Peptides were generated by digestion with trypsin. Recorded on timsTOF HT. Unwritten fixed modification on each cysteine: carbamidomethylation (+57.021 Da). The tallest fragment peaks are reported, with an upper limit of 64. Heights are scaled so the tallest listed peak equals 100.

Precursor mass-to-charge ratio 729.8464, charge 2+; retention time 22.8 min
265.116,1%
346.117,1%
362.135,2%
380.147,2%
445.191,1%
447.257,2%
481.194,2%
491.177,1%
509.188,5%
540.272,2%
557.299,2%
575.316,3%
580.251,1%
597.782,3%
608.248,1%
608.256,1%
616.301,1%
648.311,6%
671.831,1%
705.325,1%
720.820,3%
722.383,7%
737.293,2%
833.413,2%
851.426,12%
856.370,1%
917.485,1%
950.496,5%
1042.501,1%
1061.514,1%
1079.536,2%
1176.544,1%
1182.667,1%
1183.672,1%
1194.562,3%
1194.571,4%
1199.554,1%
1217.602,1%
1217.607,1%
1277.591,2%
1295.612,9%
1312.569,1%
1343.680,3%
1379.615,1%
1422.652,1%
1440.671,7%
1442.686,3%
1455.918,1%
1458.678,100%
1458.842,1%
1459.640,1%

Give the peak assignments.
| m/z | ion |
|---|---|
| 447.26 | y4 |
| 575.32 | y5 |
| 722.38 | y6 |
| 851.43 | y7 |
| 950.50 | y8 |
| 1079.54 | y9 |
| 540.27 | y9++ |
| 1194.56 | y10 |
| 597.78 | y10++ |
| 1295.61 | y11 |
| 648.31 | y11++ |
| 265.12 | b2 |
| 380.15 | b3 |
| 509.19 | b4 |
| 608.26 | b5 |
| 737.29 | b6 |
| 1312.57 | b11 |
| 557.30 | y5-H2O |
| 833.41 | y7-H2O |
| 1176.54 | y10-H2O |
| 1277.59 | y11-H2O |
| 362.14 | b3-H2O |
| 491.18 | b4-H2O |
| 481.19 | a4 |
| 1458.68 | precursor |
| 445.19 | int. TDQ[Deamidated]V |

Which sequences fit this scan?
  YTDQ[Deamidated]VEFQKGDK 0.99

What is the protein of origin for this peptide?
Uncharacterized protein (D1631_01060, A0A3M7TD97), residues 85 to 96 (other genes whose proteins hold it: 2).

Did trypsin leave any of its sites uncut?
Cleavage was missed after K9, for a total of 1.